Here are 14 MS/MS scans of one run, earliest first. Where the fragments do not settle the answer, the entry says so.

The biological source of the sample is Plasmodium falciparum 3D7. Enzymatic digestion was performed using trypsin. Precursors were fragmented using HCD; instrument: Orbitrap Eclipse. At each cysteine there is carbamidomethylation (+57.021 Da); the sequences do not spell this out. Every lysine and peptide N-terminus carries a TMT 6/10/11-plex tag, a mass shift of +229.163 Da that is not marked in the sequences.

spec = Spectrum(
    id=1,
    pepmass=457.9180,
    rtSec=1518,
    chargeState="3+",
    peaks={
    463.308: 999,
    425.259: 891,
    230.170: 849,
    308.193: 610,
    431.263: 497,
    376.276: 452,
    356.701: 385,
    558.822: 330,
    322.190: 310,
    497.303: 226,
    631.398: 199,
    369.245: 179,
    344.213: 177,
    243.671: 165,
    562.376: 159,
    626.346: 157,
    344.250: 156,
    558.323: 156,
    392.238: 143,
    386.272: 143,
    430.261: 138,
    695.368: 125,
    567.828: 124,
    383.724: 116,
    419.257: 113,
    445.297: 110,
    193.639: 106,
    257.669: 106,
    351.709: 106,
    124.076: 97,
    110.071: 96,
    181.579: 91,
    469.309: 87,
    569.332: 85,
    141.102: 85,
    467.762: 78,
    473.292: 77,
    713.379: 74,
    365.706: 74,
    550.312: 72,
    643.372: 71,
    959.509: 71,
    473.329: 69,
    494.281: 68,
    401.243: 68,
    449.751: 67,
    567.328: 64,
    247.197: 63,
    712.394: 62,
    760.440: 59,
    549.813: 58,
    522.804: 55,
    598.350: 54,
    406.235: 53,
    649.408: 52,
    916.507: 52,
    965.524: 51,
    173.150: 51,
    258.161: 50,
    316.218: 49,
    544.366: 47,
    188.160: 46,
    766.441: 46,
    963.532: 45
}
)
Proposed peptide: RQES(ph)VSK
Certainty: firm
Mods: phosphorylation on S4
What each peak is:
- 193.639: b1++
- 230.170: cleaved tag
- 257.669: b2++
- 322.190: b3++
- 356.701: b4-H3PO4++
- 376.276: y1
- 386.272: b1
- 406.235: b5-H3PO4++
- 425.259: prec-H3PO4+++
- 445.297: y2-H2O
- 449.751: b6-H3PO4++
- 463.308: y2
- 497.303: b2-NH3
- 544.366: y3-H2O
- 562.376: y3
- 626.346: b3-NH3
- 631.398: y4-H3PO4
- 643.372: b3
- 712.394: b4-H3PO4
- 760.440: y5-H3PO4

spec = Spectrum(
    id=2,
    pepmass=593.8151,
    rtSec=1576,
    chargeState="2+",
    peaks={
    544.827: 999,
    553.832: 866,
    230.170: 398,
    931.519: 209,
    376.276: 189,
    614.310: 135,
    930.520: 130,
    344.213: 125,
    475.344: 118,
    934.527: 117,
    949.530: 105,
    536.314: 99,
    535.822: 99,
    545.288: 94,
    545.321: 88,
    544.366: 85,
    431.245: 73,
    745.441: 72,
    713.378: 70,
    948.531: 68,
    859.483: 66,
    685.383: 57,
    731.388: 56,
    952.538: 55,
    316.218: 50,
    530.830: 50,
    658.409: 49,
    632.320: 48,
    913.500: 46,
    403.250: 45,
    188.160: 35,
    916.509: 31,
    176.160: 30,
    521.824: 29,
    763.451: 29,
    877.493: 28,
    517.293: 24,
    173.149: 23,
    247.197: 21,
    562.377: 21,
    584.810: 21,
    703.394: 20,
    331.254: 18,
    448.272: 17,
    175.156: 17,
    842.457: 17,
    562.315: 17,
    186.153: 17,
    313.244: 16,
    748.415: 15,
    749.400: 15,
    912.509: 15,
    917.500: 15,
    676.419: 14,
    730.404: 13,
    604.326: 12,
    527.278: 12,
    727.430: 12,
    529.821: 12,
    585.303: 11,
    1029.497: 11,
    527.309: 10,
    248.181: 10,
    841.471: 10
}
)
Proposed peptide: NSGVGS(ph)K
Certainty: tentative
Not ruled out: NSGGVS(ph)K (speculative)
The order of two neighbouring residues is in doubt.
What each peak is (top candidate):
- 230.170: cleaved tag
- 316.218: a1
- 344.213: b1
- 376.276: y1
- 403.250: a2
- 431.245: b2
- 544.827: prec-H3PO4++
- 584.810: prec-H2O++
- 585.303: prec-NH3++
- 658.409: y5-H3PO4
- 713.378: b6-H3PO4
- 745.441: y6-H3PO4

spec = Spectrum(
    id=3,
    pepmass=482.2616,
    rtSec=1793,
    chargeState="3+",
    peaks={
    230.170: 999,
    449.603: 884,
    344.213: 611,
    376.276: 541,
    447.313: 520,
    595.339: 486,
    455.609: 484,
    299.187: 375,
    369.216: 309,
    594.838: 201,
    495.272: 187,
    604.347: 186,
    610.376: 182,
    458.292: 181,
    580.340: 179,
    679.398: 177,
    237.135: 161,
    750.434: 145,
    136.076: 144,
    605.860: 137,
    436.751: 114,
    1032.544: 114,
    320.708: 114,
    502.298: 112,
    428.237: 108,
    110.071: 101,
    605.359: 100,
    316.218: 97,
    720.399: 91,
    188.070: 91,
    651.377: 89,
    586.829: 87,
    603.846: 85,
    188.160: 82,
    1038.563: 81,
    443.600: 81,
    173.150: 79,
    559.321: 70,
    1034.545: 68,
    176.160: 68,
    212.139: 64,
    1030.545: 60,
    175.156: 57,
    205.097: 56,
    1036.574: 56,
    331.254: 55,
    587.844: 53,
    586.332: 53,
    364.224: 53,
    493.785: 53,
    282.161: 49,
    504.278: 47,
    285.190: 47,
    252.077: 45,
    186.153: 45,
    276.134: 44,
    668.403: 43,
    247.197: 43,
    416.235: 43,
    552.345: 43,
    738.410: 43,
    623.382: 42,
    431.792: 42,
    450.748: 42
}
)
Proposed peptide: NPRAS(ph)YAK
Certainty: firm
Mods: phosphorylation on S5
What each peak is:
- 136.076: imm(Y)
- 230.170: cleaved tag
- 299.187: b3++
- 316.218: a1
- 344.213: b1
- 369.216: b5-H3PO4++
- 376.276: y1
- 447.313: y2
- 449.603: prec-H3PO4+++
- 450.748: b6-H3PO4++
- 502.298: y7-H3PO4++
- 580.340: b3-NH3
- 610.376: y3
- 651.377: b4-NH3
- 668.403: b4
- 679.398: y4-H3PO4
- 750.434: y5-H3PO4

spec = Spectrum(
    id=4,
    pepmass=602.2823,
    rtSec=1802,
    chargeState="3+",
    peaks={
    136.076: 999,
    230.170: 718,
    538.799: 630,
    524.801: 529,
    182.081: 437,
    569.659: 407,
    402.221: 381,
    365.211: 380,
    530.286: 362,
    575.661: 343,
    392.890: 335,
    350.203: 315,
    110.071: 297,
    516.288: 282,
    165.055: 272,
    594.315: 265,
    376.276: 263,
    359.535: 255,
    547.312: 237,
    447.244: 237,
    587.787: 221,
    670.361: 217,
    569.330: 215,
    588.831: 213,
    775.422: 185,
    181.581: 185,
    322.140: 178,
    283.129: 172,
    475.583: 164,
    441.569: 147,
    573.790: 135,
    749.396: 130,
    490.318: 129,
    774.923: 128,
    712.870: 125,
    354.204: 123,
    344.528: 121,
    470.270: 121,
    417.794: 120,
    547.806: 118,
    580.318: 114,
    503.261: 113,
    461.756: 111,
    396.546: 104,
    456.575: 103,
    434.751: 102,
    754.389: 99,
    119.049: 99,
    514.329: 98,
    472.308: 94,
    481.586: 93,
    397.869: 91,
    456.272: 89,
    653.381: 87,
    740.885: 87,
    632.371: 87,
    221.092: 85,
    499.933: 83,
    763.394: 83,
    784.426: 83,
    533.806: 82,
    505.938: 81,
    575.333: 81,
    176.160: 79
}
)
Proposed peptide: QRS(ph)REAHQYGTY
Certainty: firm
Mods: phosphorylation on S3
What each peak is:
- 110.071: imm(H)
- 136.076: imm(Y)
- 182.081: y1
- 230.170: cleaved tag
- 283.129: y2
- 322.140: y3-H2O
- 434.751: b5-H3PO4++
- 470.270: b6-H3PO4++
- 514.329: b2
- 538.799: b7-H3PO4++
- 587.787: b7++
- 712.870: b10-H3PO4++
- 763.394: b11-H3PO4++

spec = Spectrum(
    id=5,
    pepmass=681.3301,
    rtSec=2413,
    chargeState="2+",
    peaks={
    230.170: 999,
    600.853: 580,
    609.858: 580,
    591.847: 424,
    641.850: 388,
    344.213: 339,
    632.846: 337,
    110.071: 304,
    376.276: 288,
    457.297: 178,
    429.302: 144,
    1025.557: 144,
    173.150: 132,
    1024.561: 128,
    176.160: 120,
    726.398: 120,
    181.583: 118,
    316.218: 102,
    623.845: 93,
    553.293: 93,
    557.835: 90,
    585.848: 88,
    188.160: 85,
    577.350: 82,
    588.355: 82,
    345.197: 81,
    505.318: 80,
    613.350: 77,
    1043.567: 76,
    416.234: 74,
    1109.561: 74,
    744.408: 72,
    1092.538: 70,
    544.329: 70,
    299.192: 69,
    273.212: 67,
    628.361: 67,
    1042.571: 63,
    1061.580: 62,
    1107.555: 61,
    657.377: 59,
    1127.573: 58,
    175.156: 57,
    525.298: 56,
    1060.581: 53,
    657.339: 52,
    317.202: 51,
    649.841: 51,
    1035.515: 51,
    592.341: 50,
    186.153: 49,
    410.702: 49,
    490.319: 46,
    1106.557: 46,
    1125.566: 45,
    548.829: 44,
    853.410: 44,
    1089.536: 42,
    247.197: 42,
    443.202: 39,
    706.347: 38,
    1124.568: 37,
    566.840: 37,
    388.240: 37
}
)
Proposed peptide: S(ph)LCDSNK
Certainty: tentative
Not ruled out: SLCDS(ph)NK (speculative)
Positional isomers that this scan does not fully resolve.
What each peak is (top candidate):
- 230.170: cleaved tag
- 376.276: y1
- 490.319: y2
- 577.350: y3

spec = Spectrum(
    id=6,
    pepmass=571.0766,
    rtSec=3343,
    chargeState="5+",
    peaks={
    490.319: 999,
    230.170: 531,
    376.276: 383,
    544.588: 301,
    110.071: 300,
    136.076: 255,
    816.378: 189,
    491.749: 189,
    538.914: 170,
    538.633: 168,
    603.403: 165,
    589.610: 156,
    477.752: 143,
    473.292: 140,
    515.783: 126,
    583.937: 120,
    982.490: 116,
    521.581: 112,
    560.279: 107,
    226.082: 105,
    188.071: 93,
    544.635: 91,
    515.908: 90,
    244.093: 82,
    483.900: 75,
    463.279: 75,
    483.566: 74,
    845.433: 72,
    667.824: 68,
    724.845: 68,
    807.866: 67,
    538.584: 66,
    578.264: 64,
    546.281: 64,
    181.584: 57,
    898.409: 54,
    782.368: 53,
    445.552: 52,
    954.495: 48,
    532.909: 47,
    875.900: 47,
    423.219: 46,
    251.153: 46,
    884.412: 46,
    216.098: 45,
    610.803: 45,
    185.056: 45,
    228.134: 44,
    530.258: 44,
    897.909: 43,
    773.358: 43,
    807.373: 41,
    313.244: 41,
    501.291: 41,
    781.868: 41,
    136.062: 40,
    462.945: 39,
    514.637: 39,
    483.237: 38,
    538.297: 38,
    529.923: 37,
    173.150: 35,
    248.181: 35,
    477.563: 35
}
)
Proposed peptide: RDETNHHTNNNS(ph)YLNEINK
Certainty: good
Not ruled out: RDETNHHTNNNSY(ph)LNEINK (speculative)
Positional isomers that this scan does not fully resolve.
Mods: phosphorylation on S12
What each peak is (top candidate):
- 110.071: imm(H)
- 136.076: imm(Y)
- 216.098: internal-TN
- 226.082: internal-NE-H2O
- 228.134: internal-LN
- 230.170: cleaved tag
- 244.093: internal-NE
- 251.153: b2++
- 376.276: y1
- 423.219: b5++
- 445.552: b9+++
- 473.292: y2-NH3
- 483.237: b6-NH3++
- 483.566: b10+++
- 483.900: b10+++ M+1
- 490.319: y2
- 491.749: b6++
- 521.581: b11+++
- 560.279: b7++
- 603.403: y3
- 610.803: b8++
- 667.824: b9++
- 724.845: b10++
- 773.358: b11-NH3++
- 781.868: b11++
- 782.368: b11++ M+1
- 807.373: y11-H2O++
- 807.866: y11-NH3++
- 816.378: y11++
- 845.433: b5
- 897.909: b13-H3PO4++
- 898.409: b13-H3PO4++ M+1
- 954.495: a6
- 982.490: b6

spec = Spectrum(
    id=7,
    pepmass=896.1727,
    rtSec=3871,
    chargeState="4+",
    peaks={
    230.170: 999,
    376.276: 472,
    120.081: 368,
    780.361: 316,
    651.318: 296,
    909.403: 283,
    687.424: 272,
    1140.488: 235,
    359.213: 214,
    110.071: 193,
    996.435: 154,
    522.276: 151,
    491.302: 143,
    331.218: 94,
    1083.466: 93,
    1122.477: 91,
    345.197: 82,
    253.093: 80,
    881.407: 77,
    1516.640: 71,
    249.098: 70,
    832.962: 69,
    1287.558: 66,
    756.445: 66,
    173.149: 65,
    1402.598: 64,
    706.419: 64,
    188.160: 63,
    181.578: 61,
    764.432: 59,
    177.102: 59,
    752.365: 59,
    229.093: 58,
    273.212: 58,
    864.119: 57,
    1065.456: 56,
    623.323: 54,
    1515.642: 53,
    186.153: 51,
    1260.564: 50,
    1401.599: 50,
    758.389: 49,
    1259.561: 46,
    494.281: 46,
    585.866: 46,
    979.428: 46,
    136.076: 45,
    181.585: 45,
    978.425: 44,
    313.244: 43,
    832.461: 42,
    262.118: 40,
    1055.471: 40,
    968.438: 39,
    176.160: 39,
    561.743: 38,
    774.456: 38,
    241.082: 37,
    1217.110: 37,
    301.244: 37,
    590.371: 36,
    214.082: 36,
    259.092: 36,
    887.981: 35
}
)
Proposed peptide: EYEEESSGFNNIQHDNTM(ox)KS(ph)PVDK
Certainty: fair
Not ruled out: EYEEESSGFNNIQHDNT(ph)M(ox)KSPVDK (speculative)
Positional isomers that this scan does not fully resolve.
What each peak is (top candidate):
- 110.071: imm(H)
- 120.081: imm(F)
- 136.076: imm(Y)
- 229.093: internal-NN
- 230.170: cleaved tag
- 241.082: internal-EE-H2O
- 253.093: internal-HD
- 259.092: internal-EE
- 262.118: internal-FN
- 331.218: a1
- 359.213: b1
- 376.276: y1
- 491.302: y2
- 494.281: a2
- 522.276: b2
- 590.371: y3
- 623.323: a3
- 651.318: b3
- 687.424: y4
- 752.365: a4
- 756.445: y5-H3PO4
- 780.361: b4
- 881.407: a5
- 909.403: b5
- 968.438: a6
- 978.425: b6-H2O
- 979.428: b6-H2O M+1
- 996.435: b6
- 1055.471: a7
- 1065.456: b7-H2O
- 1083.466: b7
- 1122.477: b8-H2O
- 1140.488: b8
- 1259.561: a9
- 1260.564: a9 M+1
- 1287.558: b9
- 1401.599: b10
- 1402.598: b10 M+1
- 1515.642: b11
- 1516.640: b11 M+1

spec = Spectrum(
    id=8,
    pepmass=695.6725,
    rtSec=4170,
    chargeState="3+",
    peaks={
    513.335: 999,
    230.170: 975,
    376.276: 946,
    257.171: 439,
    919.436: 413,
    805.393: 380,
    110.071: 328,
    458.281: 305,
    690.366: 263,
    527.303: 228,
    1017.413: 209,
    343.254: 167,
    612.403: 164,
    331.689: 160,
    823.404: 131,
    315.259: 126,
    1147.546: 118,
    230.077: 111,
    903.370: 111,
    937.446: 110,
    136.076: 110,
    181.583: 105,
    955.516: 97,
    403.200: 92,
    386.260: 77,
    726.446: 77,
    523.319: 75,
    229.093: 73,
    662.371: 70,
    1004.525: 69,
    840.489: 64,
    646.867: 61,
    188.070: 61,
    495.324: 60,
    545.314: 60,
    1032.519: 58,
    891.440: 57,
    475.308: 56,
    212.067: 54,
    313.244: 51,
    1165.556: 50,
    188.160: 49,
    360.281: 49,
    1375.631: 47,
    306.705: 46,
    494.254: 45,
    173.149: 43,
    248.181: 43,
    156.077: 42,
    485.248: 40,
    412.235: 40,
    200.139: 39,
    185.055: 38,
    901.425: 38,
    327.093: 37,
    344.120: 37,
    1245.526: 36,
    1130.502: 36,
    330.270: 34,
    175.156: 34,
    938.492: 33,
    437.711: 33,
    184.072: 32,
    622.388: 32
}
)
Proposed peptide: IDS(ph)YDNIDNNVHK
Certainty: firm
Mods: phosphorylation on S3
What each peak is:
- 110.071: imm(H)
- 136.076: imm(Y)
- 229.093: internal-NN
- 230.077: internal-DN
- 230.170: cleaved tag
- 257.171: y2++
- 306.705: y3++
- 315.259: a1
- 343.254: b1
- 344.120: internal-DNN
- 376.276: y1
- 412.235: y5-NH3++
- 458.281: b2
- 495.324: y2-H2O
- 513.335: y2
- 527.303: b3-H3PO4
- 612.403: y3
- 690.366: b4-H3PO4
- 726.446: y4
- 805.393: b5-H3PO4
- 840.489: y5
- 903.370: b5
- 919.436: b6-H3PO4
- 938.492: y6-NH3
- 955.516: y6
- 1017.413: b6
- 1032.519: b7-H3PO4
- 1130.502: b7
- 1147.546: b8-H3PO4
- 1245.526: b8
- 1375.631: b10-H3PO4

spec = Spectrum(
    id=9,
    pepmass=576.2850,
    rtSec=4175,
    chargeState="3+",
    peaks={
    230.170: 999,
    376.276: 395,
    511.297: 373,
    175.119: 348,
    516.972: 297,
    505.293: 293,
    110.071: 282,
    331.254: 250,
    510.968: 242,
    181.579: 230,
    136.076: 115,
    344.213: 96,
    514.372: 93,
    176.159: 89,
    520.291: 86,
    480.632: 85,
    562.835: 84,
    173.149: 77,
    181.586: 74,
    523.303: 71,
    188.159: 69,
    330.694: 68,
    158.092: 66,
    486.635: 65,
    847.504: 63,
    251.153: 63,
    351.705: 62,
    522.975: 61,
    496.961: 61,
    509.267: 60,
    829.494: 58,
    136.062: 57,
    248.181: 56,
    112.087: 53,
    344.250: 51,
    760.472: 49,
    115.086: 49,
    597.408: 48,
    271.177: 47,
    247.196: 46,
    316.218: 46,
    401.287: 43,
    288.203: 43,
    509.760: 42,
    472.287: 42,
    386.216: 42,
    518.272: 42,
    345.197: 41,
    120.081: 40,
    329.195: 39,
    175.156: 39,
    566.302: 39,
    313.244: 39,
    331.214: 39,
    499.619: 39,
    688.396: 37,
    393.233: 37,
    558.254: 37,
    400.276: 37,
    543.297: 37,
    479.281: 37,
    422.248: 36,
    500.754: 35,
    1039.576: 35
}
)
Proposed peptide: RCRS(ph)YT(ph)ILLR
Certainty: good
Mods: phosphorylation on S4 and phosphorylation on T6
What each peak is:
- 112.087: imm(R-NH3)
- 136.076: imm(Y)
- 158.092: y1-NH3
- 175.119: y1
- 230.170: cleaved tag
- 271.177: y2-NH3
- 288.203: y2
- 351.705: b3++
- 386.216: b4-H3PO4++
- 401.287: y3
- 514.372: y4
- 558.254: b6-H3PO4++
- 597.408: y5-H3PO4
- 760.472: y6-H3PO4

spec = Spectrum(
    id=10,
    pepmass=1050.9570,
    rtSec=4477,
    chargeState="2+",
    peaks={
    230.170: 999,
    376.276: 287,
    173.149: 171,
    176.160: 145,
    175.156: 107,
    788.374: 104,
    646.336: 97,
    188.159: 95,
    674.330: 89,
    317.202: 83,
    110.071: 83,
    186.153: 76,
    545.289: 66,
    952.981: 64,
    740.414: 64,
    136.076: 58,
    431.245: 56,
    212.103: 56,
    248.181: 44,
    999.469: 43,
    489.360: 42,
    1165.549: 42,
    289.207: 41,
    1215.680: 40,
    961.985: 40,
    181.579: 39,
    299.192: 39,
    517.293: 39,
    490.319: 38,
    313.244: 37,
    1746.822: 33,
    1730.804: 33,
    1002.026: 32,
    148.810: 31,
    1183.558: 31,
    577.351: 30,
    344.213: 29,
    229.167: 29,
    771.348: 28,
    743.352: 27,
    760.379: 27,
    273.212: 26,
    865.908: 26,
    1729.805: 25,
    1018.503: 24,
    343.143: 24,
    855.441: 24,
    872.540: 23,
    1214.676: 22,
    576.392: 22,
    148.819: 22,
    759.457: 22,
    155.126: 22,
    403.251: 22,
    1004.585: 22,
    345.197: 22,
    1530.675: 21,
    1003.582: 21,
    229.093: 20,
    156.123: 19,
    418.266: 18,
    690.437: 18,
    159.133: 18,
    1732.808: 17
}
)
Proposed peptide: SFS(ph)ES(ph)RYDYSNK
Certainty: fair
Not ruled out: S(ph)FS(ph)ESRYDYSNK (speculative); S(ph)FSES(ph)RYDYSNK (speculative); SFS(ph)ESRY(ph)DYSNK (speculative)
Positional isomers that this scan does not fully resolve.
What each peak is (top candidate):
- 136.076: imm(Y)
- 230.170: cleaved tag
- 289.207: a1
- 317.202: b1
- 376.276: y1
- 490.319: y2
- 577.351: y3
- 740.414: y4
- 855.441: y5
- 1018.503: y6

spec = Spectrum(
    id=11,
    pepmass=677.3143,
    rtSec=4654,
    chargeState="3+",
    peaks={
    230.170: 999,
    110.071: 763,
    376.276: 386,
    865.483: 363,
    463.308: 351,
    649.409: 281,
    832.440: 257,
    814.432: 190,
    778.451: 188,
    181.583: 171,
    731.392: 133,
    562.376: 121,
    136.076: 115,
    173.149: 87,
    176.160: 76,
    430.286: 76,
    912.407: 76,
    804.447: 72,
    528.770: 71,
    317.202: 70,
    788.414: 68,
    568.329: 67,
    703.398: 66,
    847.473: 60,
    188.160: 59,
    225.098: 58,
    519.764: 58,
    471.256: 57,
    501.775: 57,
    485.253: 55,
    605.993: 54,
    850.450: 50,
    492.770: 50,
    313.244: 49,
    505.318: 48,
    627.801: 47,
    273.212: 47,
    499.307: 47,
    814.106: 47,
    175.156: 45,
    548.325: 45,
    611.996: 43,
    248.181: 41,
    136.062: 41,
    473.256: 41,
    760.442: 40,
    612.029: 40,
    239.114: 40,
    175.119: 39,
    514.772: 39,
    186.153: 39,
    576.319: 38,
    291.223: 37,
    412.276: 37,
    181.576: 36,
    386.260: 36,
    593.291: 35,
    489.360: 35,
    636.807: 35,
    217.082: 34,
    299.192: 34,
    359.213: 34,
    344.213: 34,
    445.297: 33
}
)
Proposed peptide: SLS(ph)S(ph)YTHSESVSK
Certainty: speculative
Not ruled out: SLS(ph)SY(ph)THSESVSK (speculative); SLS(ph)SYTHS(ph)ESVSK (speculative); SLS(ph)SYT(ph)HSESVSK (speculative)
Positional isomers that this scan does not fully resolve.
What each peak is (top candidate):
- 110.071: imm(H)
- 136.076: imm(Y)
- 217.082: internal-SE
- 225.098: internal-HS
- 230.170: cleaved tag
- 239.114: internal-TH
- 317.202: b1
- 376.276: y1
- 412.276: b2-H2O
- 430.286: b2
- 445.297: y2-H2O
- 463.308: y2
- 492.770: y7-H2O++
- 499.307: b3-H3PO4
- 501.775: y7++
- 562.376: y3
- 649.409: y4
- 760.442: y5-H2O
- 778.451: y5
- 847.473: y6-H2O
- 865.483: y6

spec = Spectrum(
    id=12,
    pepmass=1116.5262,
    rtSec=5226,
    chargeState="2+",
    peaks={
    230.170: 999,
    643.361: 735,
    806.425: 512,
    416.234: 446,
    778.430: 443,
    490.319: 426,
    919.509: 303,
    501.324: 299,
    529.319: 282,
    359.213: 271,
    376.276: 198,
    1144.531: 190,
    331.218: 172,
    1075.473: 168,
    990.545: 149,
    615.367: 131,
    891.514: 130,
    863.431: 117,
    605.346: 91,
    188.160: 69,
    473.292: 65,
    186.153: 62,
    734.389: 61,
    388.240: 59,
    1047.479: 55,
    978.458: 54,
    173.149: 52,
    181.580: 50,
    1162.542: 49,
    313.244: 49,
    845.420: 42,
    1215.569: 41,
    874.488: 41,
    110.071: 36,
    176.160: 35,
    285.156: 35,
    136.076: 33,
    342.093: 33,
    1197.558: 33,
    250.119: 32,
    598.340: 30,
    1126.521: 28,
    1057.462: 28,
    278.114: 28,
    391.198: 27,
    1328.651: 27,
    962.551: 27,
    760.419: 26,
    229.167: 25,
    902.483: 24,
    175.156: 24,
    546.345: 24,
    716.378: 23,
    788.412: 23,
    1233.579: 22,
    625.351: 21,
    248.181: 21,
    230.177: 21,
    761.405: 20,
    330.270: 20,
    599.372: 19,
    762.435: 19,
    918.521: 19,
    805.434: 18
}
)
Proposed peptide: EGINYLAPS(ph)DEEDNK
Certainty: firm
Mods: phosphorylation on S9
What each peak is:
- 136.076: imm(Y)
- 230.170: cleaved tag
- 250.119: internal-NY-CO
- 278.114: internal-NY
- 285.156: internal-GIN
- 331.218: a1
- 359.213: b1
- 376.276: y1
- 388.240: a2
- 391.198: internal-INY
- 416.234: b2
- 473.292: y2-NH3
- 490.319: y2
- 501.324: a3
- 529.319: b3
- 605.346: y3
- 615.367: a4
- 625.351: b4-H2O
- 643.361: b4
- 716.378: y4-H2O
- 734.389: y4
- 778.430: a5
- 788.412: b5-H2O
- 806.425: b5
- 845.420: y5-H2O
- 863.431: y5
- 891.514: a6
- 902.483: b6-NH3
- 919.509: b6
- 962.551: a7
- 978.458: y6
- 990.545: b7
- 1047.479: y7-H3PO4
- 1144.531: y8-H3PO4
- 1215.569: y9-H3PO4
- 1328.651: y10-H3PO4

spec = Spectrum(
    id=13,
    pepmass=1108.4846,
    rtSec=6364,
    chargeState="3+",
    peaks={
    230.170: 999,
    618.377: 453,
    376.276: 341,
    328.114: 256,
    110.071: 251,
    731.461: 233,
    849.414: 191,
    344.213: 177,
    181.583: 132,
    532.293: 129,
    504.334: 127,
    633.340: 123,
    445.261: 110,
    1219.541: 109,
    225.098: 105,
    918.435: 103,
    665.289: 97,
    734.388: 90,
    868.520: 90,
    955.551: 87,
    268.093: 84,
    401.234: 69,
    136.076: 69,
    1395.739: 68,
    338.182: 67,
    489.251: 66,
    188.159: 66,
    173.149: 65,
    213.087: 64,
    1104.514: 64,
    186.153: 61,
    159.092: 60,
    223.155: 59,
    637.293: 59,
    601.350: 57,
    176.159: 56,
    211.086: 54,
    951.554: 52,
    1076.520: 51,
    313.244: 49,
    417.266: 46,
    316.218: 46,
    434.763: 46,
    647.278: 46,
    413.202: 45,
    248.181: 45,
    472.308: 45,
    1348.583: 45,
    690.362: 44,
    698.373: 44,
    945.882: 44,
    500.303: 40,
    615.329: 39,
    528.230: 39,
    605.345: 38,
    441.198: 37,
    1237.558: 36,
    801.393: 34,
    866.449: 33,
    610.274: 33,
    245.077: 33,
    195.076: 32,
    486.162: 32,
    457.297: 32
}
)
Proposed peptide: NTSTTDS(ph)WDETS(ph)DVPDDLSHINQK
Certainty: fair
Not ruled out: NTSTTDS(ph)WDET(ph)SDVPDDLSHINQK (speculative)
Positional isomers that this scan does not fully resolve.
What each peak is (top candidate):
- 110.071: imm(H)
- 159.092: imm(W)
- 213.087: internal-PD
- 225.098: internal-SH
- 230.170: cleaved tag
- 245.077: internal-DE
- 316.218: a1
- 328.114: internal-PDD
- 338.182: internal-LSH
- 344.213: b1
- 376.276: y1
- 417.266: a2
- 434.763: y5++
- 441.198: internal-PDDL
- 445.261: b2
- 504.334: y2
- 528.230: internal-PDDLS
- 532.293: b3
- 601.350: y3-NH3
- 605.345: a4
- 615.329: b4-H2O
- 618.377: y3
- 633.340: b4
- 665.289: internal-PDDLSH
- 698.373: y10++
- 731.461: y4
- 734.388: b5
- 849.414: b6
- 868.520: y5
- 918.435: b7-H3PO4
- 955.551: y6
- 1104.514: b8-H3PO4
- 1219.541: b9-H3PO4
- 1348.583: b10-H3PO4
- 1395.739: y10

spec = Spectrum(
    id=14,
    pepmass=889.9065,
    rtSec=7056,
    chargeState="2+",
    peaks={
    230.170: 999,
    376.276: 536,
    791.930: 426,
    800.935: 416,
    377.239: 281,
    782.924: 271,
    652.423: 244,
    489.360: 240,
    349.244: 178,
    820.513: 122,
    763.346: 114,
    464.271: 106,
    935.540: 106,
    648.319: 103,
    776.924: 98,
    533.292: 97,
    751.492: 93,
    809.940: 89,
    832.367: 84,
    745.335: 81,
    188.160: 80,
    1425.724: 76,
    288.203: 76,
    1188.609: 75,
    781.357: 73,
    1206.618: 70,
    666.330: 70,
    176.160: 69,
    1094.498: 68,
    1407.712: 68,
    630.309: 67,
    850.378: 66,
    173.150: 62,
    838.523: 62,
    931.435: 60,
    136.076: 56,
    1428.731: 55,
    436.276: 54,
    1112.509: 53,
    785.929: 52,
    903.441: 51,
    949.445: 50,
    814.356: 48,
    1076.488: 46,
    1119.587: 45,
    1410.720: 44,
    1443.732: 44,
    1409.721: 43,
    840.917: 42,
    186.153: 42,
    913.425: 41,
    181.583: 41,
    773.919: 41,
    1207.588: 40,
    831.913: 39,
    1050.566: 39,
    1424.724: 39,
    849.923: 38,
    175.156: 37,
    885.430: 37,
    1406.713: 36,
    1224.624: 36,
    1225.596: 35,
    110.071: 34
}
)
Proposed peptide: FSS(ph)DDS(ph)VYIK
Certainty: firm
Mods: phosphorylation on S3 and phosphorylation on S6
What each peak is:
- 136.076: imm(Y)
- 230.170: cleaved tag
- 349.244: a1
- 376.276: y1
- 377.239: b1
- 436.276: a2
- 464.271: b2
- 489.360: y2
- 533.292: b3-H3PO4
- 648.319: b4-H3PO4
- 652.423: y3
- 751.492: y4
- 763.346: b5-H3PO4
- 820.513: y5-H3PO4
- 840.917: prec-H3PO4++
- 935.540: y6-H3PO4
- 1050.566: y7-H3PO4